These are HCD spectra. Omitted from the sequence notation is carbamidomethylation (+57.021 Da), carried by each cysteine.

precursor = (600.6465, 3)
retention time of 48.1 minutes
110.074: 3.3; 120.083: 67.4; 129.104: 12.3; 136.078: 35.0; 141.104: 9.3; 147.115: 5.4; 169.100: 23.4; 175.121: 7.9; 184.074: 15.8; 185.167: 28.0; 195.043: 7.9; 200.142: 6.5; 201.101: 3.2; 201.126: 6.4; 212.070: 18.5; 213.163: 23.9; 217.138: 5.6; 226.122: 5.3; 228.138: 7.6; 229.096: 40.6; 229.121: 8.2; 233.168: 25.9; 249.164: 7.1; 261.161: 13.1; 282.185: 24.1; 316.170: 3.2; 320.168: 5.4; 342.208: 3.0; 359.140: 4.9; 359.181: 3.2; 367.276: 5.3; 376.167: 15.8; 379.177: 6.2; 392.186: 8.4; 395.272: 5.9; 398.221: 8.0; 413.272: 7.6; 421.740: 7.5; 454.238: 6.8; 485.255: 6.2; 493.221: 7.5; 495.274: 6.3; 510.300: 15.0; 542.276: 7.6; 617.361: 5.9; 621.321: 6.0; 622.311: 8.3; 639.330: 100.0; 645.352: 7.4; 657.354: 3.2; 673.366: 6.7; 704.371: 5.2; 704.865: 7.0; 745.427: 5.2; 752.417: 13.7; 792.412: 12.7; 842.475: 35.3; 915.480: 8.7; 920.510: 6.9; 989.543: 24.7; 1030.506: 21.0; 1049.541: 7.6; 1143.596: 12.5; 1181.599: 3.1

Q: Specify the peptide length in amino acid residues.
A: 16 residues long.

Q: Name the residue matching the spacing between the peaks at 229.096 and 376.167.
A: Observed 147.071, residue mass 147.068, matched to phenylalanine (F).

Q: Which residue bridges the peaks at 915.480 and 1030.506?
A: The interval measures 115.026 and matches aspartate (D), residue mass 115.027.

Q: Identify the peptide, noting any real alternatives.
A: {"NNFPALIDYLPGSHNK": "99%"}

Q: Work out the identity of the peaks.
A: Imm-H at 110.074; Imm-F at 120.083; y1-H2O at 129.104; Imm-Y at 136.078; int. PA-CO at 141.104; y1 at 147.115; int. PA at 169.100; a2 at 201.101; int. ID-CO at 201.126; b2-NH3 at 212.070; b2 at 229.096; int. ID at 229.121; y2 at 261.161; int. PAL at 282.185; int. FPA at 316.170; y6++ at 320.168; int. LID at 342.208; b3-NH3 at 359.140; b3 at 376.167; int. PGSH at 379.177; int. IDY at 392.186; int. PALI at 395.272; y3 at 398.221; y4 at 485.255; int. PGSHN at 493.221; int. PALID at 510.300; y5 at 542.276; y6-H2O at 621.321; y6 at 639.330; int. PALIDY at 673.366; y13-NH3++ at 704.371; y7 at 752.417; y8 at 915.480; y9 at 1030.506; y10 at 1143.596

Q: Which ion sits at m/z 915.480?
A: The ion y8 accounts for m/z 915.480: the last 8 residues (YLPGSHNK), charge 1+.